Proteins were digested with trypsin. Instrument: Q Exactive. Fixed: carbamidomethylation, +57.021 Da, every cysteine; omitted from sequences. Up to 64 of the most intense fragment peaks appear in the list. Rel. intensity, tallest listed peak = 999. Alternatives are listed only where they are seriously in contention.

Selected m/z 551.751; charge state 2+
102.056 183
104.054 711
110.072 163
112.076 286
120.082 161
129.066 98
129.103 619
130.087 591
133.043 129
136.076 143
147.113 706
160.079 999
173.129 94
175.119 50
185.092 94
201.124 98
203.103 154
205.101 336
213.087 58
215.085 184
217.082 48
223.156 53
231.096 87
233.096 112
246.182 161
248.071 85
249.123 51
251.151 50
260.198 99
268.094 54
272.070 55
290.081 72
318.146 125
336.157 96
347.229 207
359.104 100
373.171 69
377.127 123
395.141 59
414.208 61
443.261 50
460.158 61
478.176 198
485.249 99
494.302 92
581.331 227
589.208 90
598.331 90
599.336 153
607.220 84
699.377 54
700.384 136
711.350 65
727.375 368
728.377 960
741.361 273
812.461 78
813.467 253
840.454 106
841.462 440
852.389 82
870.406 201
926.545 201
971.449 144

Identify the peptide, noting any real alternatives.
  MTECSFTVK | near certain, 99%

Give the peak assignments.
m/z 104.05: M immonium
m/z 147.11: y1
m/z 129.10: y1-H2O
m/z 130.09: y1-NH3
m/z 205.10: a2
m/z 741.36: y6
m/z 581.33: y5
m/z 347.23: y3
m/z 870.41: y7
m/z 215.09: b2-H2O
m/z 102.06: E immonium
m/z 120.08: F immonium
m/z 246.18: y2
m/z 971.45: y8
m/z 133.04: C(cam) immonium
m/z 318.15: SFT-H2O internal
m/z 377.13: CSF-H2O internal
m/z 233.10: b2
m/z 336.16: SFT internal
m/z 494.30: y4
m/z 852.39: y7-H2O
m/z 395.14: CSF internal

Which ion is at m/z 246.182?
mz=246.182; ion=y2; description=the last 2 residues (VK), charge 1+

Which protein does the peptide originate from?
CarD-like/TRCF RNAP-interacting domain-containing protein (HMPREF9195_00426, A0AA87TFP3, Treponema medium), residues 1 to 9.

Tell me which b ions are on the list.
b2.